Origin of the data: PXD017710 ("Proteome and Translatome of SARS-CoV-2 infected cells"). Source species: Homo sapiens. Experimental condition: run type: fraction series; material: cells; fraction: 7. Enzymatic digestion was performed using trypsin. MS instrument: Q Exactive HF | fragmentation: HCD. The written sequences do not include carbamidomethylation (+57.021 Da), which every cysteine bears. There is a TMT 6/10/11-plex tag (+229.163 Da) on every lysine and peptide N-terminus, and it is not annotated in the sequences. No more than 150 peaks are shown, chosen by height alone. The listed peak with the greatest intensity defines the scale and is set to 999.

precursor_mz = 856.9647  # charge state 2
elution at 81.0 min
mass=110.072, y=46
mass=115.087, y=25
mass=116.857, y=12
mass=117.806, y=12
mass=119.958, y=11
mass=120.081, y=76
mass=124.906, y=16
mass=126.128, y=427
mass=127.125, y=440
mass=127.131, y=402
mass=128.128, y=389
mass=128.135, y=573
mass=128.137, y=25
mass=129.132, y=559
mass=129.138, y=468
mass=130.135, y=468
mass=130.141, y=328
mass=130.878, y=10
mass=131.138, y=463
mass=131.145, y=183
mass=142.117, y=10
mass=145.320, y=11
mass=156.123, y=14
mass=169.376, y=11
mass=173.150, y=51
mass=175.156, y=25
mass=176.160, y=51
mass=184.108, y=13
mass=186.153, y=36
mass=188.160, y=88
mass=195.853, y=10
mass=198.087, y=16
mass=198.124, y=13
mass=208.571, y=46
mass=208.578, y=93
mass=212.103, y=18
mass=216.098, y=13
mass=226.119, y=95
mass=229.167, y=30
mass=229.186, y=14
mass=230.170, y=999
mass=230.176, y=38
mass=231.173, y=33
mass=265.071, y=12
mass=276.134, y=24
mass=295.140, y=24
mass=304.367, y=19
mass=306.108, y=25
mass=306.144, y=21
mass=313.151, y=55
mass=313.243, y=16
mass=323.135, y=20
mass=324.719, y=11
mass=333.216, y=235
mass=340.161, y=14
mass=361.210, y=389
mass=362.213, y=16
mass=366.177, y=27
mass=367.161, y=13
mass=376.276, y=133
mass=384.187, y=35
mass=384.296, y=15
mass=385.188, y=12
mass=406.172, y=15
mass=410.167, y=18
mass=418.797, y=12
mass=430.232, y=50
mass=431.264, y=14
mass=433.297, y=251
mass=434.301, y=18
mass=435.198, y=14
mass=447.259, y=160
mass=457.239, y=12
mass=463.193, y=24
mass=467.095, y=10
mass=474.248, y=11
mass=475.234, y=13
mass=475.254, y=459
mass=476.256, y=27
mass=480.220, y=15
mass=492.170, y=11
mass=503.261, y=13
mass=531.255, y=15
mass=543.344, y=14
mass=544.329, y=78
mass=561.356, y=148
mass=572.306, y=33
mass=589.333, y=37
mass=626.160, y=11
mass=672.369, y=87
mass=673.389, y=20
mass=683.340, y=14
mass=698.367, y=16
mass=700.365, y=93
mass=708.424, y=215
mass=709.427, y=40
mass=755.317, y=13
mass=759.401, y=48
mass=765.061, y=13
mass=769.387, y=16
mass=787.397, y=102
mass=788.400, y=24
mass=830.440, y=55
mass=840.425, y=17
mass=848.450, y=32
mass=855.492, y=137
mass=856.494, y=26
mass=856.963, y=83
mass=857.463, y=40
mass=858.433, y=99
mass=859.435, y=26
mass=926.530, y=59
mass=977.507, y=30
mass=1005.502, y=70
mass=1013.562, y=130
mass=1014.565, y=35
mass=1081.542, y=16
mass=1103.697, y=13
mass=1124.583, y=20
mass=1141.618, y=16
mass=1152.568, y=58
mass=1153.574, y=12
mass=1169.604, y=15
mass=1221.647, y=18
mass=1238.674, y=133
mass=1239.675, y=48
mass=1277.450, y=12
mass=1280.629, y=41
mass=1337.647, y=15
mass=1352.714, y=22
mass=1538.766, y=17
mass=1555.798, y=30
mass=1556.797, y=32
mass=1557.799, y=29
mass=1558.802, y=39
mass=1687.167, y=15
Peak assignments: 120.081 -> imm F, 126.128 -> reporter ion, 127.125 -> reporter ion, 127.131 -> reporter ion, 128.128 -> reporter ion, 128.135 -> reporter ion, 128.137 -> reporter ion, 129.132 -> reporter ion, 129.138 -> reporter ion, 130.135 -> reporter ion, 130.141 -> reporter ion, 131.138 -> reporter ion, 131.145 -> reporter ion, 184.108 -> internal-NP-CO, 198.087 -> internal-QS-H2O, 198.124 -> internal-PQ-CO, 212.103 -> internal-NP, 216.098 -> internal-QS, 226.119 -> internal-PQ, 230.170 -> intact tag, 231.173 -> intact tag M+1, 276.134 -> internal-FQ, 295.140 -> internal-PQS-H2O, 306.144 -> internal-SAF, 313.151 -> internal-PQS, 333.216 -> a1, 340.161 -> internal-NPQ, 361.210 -> b1, 362.213 -> b1 M+1, 376.276 -> y1, 384.187 -> internal-PQSA, 385.188 -> internal-PQSA M+1, 433.297 -> y2, 434.301 -> y2 M+1, 447.259 -> a2, 457.239 -> b2-H2O, 475.254 -> b2, 476.256 -> b2 M+1, 480.220 -> internal-FFQG, 531.255 -> internal-PQSAF, 543.344 -> y3-H2O, 544.329 -> y3-NH3, 561.356 -> y3, 572.306 -> b3, 672.369 -> a4, 683.340 -> b4-NH3, 700.365 -> b4, 708.424 -> y4, 709.427 -> y4 M+1, 759.401 -> a5, 769.387 -> b5-H2O, 787.397 -> b5, 788.400 -> b5 M+1, 840.425 -> b6-H2O, 848.450 -> p-NH3 2+, 856.963 -> p 2+, 857.463 -> p 2+ M+1, 926.530 -> y6, 977.507 -> a7, 1005.502 -> b7, 1013.562 -> y7, 1014.565 -> y7 M+1, 1124.583 -> a8, 1141.618 -> y8, 1152.568 -> b8, 1153.574 -> b8 M+1, 1221.647 -> y9-NH3, 1238.674 -> y9, 1239.675 -> y9 M+1, 1280.629 -> b9, 1337.647 -> b10, 1352.714 -> y10
Possible sequences:
#1 MNPQSAFFQGK [99%]
Mods: only the fixed ones
Molecular formula: C72[13C]8H123N17[15N]2O20S
Calculated monoisotopic mass: 1711.9122 Da
Precursor error: +1.6 ppm
Explained intensity: 85%
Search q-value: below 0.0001
Protein's organism: Homo sapiens